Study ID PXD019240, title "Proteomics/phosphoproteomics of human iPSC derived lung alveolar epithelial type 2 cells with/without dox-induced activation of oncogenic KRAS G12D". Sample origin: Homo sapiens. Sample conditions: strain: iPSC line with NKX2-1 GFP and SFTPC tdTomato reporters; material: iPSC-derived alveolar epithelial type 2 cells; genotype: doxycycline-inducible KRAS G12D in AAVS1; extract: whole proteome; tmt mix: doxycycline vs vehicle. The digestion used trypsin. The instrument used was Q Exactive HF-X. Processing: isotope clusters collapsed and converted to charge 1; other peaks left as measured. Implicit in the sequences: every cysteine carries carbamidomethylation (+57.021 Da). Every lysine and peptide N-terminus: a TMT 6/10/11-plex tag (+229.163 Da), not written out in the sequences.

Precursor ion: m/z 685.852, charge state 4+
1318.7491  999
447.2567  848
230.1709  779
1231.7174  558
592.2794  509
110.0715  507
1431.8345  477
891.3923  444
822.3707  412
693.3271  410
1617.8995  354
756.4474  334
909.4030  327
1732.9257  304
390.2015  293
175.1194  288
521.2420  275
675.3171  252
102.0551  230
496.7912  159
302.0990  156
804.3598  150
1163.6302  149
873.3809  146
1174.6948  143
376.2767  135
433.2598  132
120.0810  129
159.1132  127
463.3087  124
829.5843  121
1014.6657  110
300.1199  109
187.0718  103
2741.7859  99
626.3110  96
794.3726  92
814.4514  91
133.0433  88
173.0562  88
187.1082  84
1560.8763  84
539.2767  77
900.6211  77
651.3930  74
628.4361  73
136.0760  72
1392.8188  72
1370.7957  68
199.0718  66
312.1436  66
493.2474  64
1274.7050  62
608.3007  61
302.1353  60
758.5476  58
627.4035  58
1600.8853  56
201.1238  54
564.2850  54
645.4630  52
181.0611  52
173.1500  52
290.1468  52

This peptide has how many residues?
Number of residues: 21.

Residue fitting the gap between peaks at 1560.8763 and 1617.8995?
The peaks are 57.0232 apart, matching glycine (G) with residue mass 57.0215.

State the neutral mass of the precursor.
2739.379 Da, calculated as (m/z − 1.00728) × 4.

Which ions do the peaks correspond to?
m/z 102.0551: E immonium
m/z 133.0433: C(cam) immonium
m/z 159.1132: int(SV-CO)
m/z 173.0562: int(DG)
m/z 175.1194: y1
m/z 187.0718: int(GE)
m/z 187.1082: int(SV)
m/z 201.1238: int(LS)
m/z 230.1709: whole tag
m/z 302.0990: int(DGE)
m/z 302.1353: int(ATE)
m/z 390.2015: b1
m/z 493.2474: a2
m/z 521.2420: b2
m/z 564.2850: a3
m/z 592.2794: b3
m/z 628.4361: y3-NH3
m/z 645.4630: y3
m/z 675.3171: b4-H2O
m/z 693.3271: b4
m/z 758.5476: y4
m/z 794.3726: a5
m/z 804.3598: b5-H2O
m/z 822.3707: b5
m/z 829.5843: y5
m/z 891.3923: b6-H2O
m/z 900.6211: y6
m/z 909.4030: b6
m/z 1014.6657: y7
m/z 1174.6948: y8
m/z 1231.7174: y9
m/z 1318.7491: y10
m/z 1431.8345: y11
m/z 1560.8763: y12
m/z 1600.8853: y13-NH3
m/z 1617.8995: y13
m/z 1732.9257: y14

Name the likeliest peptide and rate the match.
CMATESVDGELSGCNAAILKR (0.99)

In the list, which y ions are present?
y1, y3, y4, y5, y6, y7, y8, y9, y10, y11, y12, y13 and y14.

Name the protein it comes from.
Histone-lysine N-methyltransferase EHMT2 (EHMT2, Q96KQ7), residues 446 to 466.

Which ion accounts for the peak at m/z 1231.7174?
The annotation at m/z 1231.7174 is y9, which stands for the last 9 residues (GCNAAILKR), charge 1+.

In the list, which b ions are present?
b1, b2, b3, b4, b5 and b6.